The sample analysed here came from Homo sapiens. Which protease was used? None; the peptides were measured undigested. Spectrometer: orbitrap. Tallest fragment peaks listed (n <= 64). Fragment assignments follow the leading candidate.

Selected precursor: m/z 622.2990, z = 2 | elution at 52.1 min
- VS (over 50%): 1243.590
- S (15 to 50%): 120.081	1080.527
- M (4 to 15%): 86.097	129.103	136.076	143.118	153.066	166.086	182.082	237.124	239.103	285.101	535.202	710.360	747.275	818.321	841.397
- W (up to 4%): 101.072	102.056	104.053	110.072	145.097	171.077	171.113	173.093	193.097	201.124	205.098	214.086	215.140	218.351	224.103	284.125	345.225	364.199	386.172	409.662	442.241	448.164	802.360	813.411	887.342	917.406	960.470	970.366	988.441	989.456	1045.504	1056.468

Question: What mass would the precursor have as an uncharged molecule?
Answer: In daltons, 1242.583, from (m/z − 1.00728) × 2.

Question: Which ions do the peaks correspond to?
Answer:
182.08 y1
239.10 y2
386.17 y3
802.36 y6
171.11 b2
442.24 b4
364.20 b6^2
1056.47 y8-NH3
710.36 b6-NH3
841.40 b7-NH3
143.12 a2
1243.59 precursor
102.06 immonium E
104.05 immonium M
120.08 immonium F
136.08 immonium Y

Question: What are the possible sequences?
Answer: AVRDREMFGY
Confidence: 99%
Next best: n/a

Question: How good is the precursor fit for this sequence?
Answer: The expected m/z is 622.2980, making the error +1.5 ppm.

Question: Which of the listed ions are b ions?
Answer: b2, b4 and b6.